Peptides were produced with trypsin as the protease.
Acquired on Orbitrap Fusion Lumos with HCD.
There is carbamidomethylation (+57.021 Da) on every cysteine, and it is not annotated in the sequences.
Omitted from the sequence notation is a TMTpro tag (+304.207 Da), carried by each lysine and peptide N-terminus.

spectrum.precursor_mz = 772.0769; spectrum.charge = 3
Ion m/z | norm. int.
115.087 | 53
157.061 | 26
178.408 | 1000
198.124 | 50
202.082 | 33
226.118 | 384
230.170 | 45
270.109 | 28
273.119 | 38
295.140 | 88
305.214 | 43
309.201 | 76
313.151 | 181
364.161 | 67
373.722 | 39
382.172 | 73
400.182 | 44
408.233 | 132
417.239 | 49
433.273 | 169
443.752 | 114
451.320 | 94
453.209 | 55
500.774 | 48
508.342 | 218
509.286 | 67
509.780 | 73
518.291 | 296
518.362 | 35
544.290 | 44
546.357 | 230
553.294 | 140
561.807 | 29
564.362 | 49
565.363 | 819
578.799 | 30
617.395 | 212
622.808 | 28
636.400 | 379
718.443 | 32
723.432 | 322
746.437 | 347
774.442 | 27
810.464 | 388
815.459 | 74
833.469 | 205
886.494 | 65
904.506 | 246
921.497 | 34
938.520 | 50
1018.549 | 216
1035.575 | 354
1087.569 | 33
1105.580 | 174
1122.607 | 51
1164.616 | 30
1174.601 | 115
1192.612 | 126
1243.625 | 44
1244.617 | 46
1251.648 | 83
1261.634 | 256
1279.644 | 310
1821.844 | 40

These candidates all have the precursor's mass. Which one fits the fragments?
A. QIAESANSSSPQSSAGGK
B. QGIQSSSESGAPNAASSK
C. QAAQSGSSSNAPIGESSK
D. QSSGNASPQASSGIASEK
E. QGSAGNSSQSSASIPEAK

Final answer: A, QIAESANSSSPQSSAGGK. Compare the matched b and y ions: 21 for A, 2 for B, 2 for C, 2 for D and 2 for E.

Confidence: 0.99
Peak labels:
- 565.363: y3
- 810.464: y6
- 226.118: PQ internal
- 636.400: y4
- 1035.575: y8
- 746.437: b4
- 723.432: y5
- 1279.644: b10
- 518.291: y8++
- 1261.634: b10-H2O
- 904.506: b6
- 546.357: b2
- 508.342: y2
- 1018.549: b7
- 617.395: b3
- 833.469: b5
- 313.151: SPQ internal
- 1105.580: b8
- 433.273: b1
- 553.294: y9-NH3++
- 1192.612: b9
- 1174.601: b9-H2O
- 451.320: y1
- 295.140: SPQ-H2O internal
- 1251.648: a10
- 815.459: b5-H2O
- 509.780: y8-NH3++
- 509.286: y8-H2O++
- 886.494: b6-H2O
- 1122.607: y9
- 938.520: y7
- 198.124: PQ-CO internal
- 400.182: SSPQ internal
- 305.214: whole tag
- 273.119: SAN internal
- 518.362: a2
- 921.497: y7-NH3
- 202.082: NS internal
- 1087.569: b8-H2O
- 718.443: a4
- 1164.616: a9
- 561.807: y9++